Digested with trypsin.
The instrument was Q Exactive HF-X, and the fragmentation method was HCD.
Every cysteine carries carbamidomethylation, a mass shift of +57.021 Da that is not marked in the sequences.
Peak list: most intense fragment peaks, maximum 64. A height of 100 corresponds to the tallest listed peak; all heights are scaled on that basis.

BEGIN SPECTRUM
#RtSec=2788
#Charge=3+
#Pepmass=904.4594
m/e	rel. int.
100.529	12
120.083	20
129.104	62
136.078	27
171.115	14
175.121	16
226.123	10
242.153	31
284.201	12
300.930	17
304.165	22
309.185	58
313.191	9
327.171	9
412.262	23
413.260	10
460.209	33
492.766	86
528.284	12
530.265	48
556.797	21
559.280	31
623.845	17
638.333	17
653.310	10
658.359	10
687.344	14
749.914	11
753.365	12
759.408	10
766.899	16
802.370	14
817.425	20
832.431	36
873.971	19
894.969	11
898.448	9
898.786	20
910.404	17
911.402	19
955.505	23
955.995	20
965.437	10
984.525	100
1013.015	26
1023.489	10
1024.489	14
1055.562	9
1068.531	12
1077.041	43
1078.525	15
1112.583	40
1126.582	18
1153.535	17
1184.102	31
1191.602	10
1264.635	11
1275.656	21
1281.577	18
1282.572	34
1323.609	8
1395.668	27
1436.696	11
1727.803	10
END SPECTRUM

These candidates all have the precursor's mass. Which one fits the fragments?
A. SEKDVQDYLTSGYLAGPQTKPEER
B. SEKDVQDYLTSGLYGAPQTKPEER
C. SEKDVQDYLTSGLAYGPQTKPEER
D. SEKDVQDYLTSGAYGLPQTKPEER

SEKDVQDYLTSGLYGAPQTKPEER (B). Matching b and y ions: 24 for A, 27 for B, 24 for C and 22 for D.

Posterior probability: 0.99
Peak annotations:
- 175.121: y1
- 304.165: y2
- 530.265: y4
- 658.359: y5
- 759.408: y6
- 984.525: y8
- 492.766: y8++
- 1055.562: y9
- 528.284: y9++
- 1112.583: y10
- 556.797: y10++
- 1275.656: y11
- 638.333: y11++
- 766.899: y14++
- 817.425: y15++
- 873.971: y16++
- 955.505: y17++
- 1013.015: y18++
- 1077.041: y19++
- 1126.582: y20++
- 1184.102: y21++
- 832.431: y22+++
- 460.209: b4
- 559.280: b5
- 687.344: b6
- 802.370: b7
- 965.437: b8
- 1078.525: b9
- 1323.609: b12
- 1436.696: b13
- 1068.531: y19-NH3++
- 327.171: b3-H2O
- 653.310: b12-H2O++
- 898.448: p-H2O+++
- 898.786: p-NH3+++
- 171.115: int GL
- 226.123: int PQ
- 136.078: immonium Y